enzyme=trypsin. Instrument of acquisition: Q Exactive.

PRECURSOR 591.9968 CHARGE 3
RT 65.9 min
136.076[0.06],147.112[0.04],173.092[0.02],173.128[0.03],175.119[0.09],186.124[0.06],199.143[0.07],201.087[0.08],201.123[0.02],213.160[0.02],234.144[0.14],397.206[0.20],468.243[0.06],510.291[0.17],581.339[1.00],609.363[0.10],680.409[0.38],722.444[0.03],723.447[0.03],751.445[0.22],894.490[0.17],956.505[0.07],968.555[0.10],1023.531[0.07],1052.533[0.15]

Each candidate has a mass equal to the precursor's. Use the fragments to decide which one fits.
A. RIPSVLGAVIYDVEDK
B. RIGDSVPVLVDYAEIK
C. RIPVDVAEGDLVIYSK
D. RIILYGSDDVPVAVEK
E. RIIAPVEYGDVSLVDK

C fits best.

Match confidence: 99%
Interpreted peaks: 136.076 -> Imm-Y | 147.112 -> y1 | 173.092 -> int(AE-CO) | 175.119 -> b3-H2O^2+ | 201.087 -> int(AE) | 213.160 -> int(LV) | 234.144 -> y2 | 397.206 -> y3 | 510.291 -> y4 | 581.339 -> b5 | 609.363 -> y5 | 680.409 -> b6 | 722.444 -> y6 | 723.447 -> a7 | 751.445 -> b7 | 894.490 -> y8 | 1023.531 -> y9 | 1052.533 -> b10